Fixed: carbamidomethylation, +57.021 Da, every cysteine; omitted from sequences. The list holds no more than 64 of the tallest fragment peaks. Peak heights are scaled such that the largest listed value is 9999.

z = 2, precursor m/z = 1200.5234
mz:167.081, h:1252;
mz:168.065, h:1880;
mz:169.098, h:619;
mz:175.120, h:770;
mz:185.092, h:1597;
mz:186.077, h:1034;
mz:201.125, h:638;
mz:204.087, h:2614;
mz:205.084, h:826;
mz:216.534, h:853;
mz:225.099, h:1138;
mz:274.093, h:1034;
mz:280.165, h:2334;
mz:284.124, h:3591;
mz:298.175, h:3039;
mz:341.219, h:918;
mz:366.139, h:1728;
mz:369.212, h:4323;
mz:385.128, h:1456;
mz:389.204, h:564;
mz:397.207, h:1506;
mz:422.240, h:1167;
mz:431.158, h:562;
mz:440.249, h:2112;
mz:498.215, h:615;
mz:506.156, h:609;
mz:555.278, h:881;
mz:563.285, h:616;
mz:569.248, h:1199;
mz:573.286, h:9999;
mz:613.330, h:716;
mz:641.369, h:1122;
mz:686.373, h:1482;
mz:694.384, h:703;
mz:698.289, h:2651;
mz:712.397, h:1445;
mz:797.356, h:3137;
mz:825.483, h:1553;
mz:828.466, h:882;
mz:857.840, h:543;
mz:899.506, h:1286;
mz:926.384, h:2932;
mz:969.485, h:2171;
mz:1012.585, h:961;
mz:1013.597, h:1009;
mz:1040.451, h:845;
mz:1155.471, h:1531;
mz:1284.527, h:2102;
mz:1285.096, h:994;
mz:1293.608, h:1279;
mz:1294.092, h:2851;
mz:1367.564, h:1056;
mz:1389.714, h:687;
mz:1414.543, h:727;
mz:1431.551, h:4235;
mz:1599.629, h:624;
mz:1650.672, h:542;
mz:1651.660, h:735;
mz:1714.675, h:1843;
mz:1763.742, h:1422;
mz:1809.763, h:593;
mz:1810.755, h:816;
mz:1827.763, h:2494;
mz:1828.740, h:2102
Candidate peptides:
1) SHCIAEVENDEM(+15.99)PADLPSLAAD [99%]
Modified residues: oxidation on M12 | Chemical formula: C98H154N26O40S2 | Calculated monoisotopic mass: 2399.0257 Da | Precursor mass error: +2.7 ppm | Bond coverage: 15 of 21 | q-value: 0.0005 | Neutral mass: 2399.032 Da | Peptide ends: one end was not made by the enzyme | Order not fixed by the main ion series: S1-H2, E8-N9, P13-A14, P17-S18, L19-A20, A21-D22
Assigned peaks:
573.286 → y6
369.212 → internal-PSLA
1431.551 → b12
284.124 → internal-PAD
797.356 → b7
298.175 → internal-LPS
698.289 → b6
1827.763 → b16
280.165 → internal-LPS-18
969.485 → y10
440.249 → internal-PSLAA
1284.527 → b11
1714.675 → b15
185.092 → internal-PS
1155.471 → b10
397.207 → internal-PADL
686.373 → y7
385.128 → b3
167.081 → internal-PS-18
569.248 → b5
225.099 → b2
555.278 → y6-18
1040.451 → b9
205.084 → y2
1810.755 → b16-17
1414.543 → b12-17
201.125 → internal-SL
1599.629 → b14
169.098 → internal-PA
498.215 → b4
506.156 → internal-NDEM(+15.99)
1809.763 → b16-18
389.204 → y4
431.158 → internal-M(+15.99)PAD
857.840 → b15^2
1650.672 → b15-64

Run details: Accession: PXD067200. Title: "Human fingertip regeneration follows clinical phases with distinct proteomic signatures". In terms of species, the sample is from Homo sapiens. Sample details: material: wound fluid; clinical group: fingertip amputation wound; treatment: silicone finger cap. The proteins were cleaved with trypsin. Acquisition instrument: Q Exactive HF.